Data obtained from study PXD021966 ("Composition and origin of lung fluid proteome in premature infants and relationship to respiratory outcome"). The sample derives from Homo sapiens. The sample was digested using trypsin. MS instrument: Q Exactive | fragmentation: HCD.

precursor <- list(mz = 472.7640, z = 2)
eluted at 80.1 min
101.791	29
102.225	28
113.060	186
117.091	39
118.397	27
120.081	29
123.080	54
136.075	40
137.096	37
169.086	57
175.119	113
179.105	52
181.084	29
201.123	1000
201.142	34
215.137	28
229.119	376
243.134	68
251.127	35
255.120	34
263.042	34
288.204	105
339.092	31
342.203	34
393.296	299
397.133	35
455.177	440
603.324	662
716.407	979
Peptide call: DLLEWIR (medium)
Observed mass: 943.513 Da
Marked peaks: {"y1": 175.119, "a2": 201.123, "internal-LE-CO": 215.137, "b2": 229.119, "internal-LE": 243.134, "y2": 288.204, "b3": 342.203, "y4": 603.324, "y5": 716.407}